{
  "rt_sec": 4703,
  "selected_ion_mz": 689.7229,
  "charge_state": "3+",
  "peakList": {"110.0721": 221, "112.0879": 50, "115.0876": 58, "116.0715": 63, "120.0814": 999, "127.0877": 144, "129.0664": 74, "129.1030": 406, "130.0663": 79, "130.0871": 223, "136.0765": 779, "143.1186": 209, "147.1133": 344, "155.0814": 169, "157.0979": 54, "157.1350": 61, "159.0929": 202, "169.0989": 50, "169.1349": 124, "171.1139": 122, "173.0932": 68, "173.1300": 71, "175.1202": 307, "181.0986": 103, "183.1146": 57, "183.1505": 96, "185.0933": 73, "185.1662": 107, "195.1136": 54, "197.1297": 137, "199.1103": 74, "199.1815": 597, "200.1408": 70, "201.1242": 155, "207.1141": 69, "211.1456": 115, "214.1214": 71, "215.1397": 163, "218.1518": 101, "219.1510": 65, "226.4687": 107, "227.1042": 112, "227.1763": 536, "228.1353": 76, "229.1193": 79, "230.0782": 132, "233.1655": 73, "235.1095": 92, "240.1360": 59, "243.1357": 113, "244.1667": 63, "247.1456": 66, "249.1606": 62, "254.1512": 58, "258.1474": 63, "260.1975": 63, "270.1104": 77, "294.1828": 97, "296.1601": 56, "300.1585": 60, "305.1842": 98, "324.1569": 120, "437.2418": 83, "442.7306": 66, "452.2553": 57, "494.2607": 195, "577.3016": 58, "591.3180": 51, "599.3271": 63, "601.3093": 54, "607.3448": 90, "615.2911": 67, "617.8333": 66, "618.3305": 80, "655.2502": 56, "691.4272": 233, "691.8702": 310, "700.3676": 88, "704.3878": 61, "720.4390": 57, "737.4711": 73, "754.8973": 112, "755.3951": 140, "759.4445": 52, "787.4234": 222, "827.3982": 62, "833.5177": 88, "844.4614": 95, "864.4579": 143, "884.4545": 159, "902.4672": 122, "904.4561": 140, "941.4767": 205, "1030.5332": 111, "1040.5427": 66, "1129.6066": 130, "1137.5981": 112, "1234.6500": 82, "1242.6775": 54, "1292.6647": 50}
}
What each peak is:
120.0814 F immonium
129.1030 y1-H2O
130.0871 y1-NH3
147.1133 y1
199.1815 a2
200.1408 y2-H2O
201.1242 y2-NH3
218.1518 y2
227.1763 b2
254.1512 internal-PVG
294.1828 internal-PPV
300.1585 internal-ELG
305.1842 y3
324.1569 internal-PPE
437.2418 internal-IPPE
442.7306 y8²⁺
452.2553 y4
494.2607 internal-PPELG
591.3180 internal-PPELGP
599.3271 y5
617.8333 y12²⁺
618.3305 y12²⁺ M+1
700.3676 y6
833.5177 b8
864.4579 y17²⁺
884.4545 y8
941.4767 y9
1040.5427 y10
1137.5981 y11
1234.6500 y12
Match: LIIPPELGPPVGPSTFFSAK
Reliability: high
Modified residues: none; Molecular formula: C100H155N21O26; Mass error: +0.8 ppm; Share of listed intensity explained: 41%; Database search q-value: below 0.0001

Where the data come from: The peptides result from digestion with trypsin. Fragment ions were generated by HCD.